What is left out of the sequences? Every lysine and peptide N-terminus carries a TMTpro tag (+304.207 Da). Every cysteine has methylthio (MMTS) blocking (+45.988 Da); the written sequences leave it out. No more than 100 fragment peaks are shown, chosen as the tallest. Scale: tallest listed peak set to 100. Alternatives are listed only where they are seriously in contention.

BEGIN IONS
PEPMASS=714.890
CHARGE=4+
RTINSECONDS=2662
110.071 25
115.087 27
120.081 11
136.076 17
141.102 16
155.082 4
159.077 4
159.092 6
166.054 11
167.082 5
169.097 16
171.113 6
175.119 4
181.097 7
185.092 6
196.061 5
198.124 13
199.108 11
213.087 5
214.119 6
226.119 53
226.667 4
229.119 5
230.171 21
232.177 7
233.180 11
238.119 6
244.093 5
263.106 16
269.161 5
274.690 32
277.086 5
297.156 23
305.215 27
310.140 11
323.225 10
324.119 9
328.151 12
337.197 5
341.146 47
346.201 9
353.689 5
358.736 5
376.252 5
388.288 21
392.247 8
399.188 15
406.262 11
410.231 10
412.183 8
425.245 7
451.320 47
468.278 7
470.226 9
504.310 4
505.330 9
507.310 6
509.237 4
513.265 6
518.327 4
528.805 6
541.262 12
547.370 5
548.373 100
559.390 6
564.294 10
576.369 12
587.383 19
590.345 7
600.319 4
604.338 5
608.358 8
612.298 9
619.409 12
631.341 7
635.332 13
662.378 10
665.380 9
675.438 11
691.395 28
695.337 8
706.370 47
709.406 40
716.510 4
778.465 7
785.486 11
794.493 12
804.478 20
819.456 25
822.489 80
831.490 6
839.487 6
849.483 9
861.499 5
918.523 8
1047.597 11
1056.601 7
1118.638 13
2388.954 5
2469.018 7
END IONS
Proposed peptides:
- TTTTLPQAPTEAAAAAPQDPAPK | 0.99
Mods: only the fixed ones
Molecular formula: C113[13C]14H208N28[15N]4O41
Monoisotopic mass: 2855.5526 Da
Share of listed intensity explained: 47%
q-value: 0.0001
Source protein: Y-box-binding protein 3 (YBX3, P16989)
Location: 11-33
Protein's organism: Homo sapiens
Neutral mass: 2855.531 Da
Specificity: one end was not made by the enzyme
Order not shown by the fragments: P6-Q7, P9-A16, P17-Q18
Matched peaks: 214.119 = int. AAA, 274.690 = y2++, 297.156 = int. PQA, 305.215 = intact tag, 310.140 = int. PTE-H2O, 328.151 = int. PTE, 341.146 = int. PQD, 358.736 = y4++, 399.188 = int. APTE, 406.262 = b1, 412.183 = int. APQD, 451.320 = y1, 470.226 = int. PTEAA, 507.310 = b2, 509.237 = int. PQDPA, 528.805 = y7++, 541.262 = int. PTEAAA, 548.373 = y2, 590.345 = b3-H2O, 608.358 = b3, 619.409 = y3, 691.395 = b4-H2O, 709.406 = b4, 794.493 = a5, 804.478 = b5-H2O, 822.489 = b5, 831.490 = y5, 1047.597 = b7, 1056.601 = y7, 1118.638 = b8

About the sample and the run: Species of origin: Homo sapiens. Experimental condition: strain: LNCaP; material: nuclear lysate. The proteins were cleaved with trypsin. Recorded with HCD fragmentation (instrument: Orbitrap Exploris 480).